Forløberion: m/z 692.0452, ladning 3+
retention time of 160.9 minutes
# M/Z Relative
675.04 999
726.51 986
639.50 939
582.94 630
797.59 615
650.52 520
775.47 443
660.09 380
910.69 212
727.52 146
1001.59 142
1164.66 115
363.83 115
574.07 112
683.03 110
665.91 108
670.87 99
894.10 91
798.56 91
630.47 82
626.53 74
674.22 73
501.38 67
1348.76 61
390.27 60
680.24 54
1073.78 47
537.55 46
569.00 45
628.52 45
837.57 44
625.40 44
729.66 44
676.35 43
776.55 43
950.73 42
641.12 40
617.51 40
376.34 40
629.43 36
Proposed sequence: [+229.1629]-QVC[+57.0215]GTPEYIAPEVILR
Reliability: 99%
Mods: a TMT 6/10/11-plex tag on the N-terminus and carbamidomethylation on C3
Mass error: +0.3 ppm
Share of listed intensity explained: 86%
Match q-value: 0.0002
Precursor neutral mass: 2073.114 Da
Stretches of unproven order: Q1-C3, G4-T5, P6-E7, P11-V13
Fragment assignments:
* 675.04 = b10²⁺
* 726.51 = y6
* 639.50 = b9²⁺
* 582.94 = b8²⁺
* 797.59 = y7
* 650.52 = y11²⁺
* 775.47 = b5
* 910.69 = y8
* 727.52 = y6+i
* 1001.59 = b7
* 1164.66 = b8
* 363.83 = y6²⁺
* 574.07 = b8-H2O²⁺
* 665.91 = b10-H2O²⁺
* 894.10 = b14²⁺
* 798.56 = y7+i
* 630.47 = b9-H2O²⁺
* 501.38 = b7²⁺
* 1348.76 = b10
* 1073.78 = y9
* 537.55 = y9²⁺
* 837.57 = b13²⁺
* 729.66 = y13²⁺
* 776.55 = b5+i
* 950.73 = b15²⁺
* 617.51 = b3

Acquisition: The sample material stems from Homo sapiens. The sample: run type: fraction series; strain: Jurkat; material: cells; health: T-cell acute lymphoblastic leukemia cell line; time: 4 hours; tmt channels: vehicle (DMSO) x3, ALV1 1 µM, ALV2 1 µM; fraction: 20. Digest: trypsin. For these measurements the instrument was Orbitrap Fusion Lumos and fragmentation was done by CID. The fragment scans are low resolution (about ±0.5 m/z).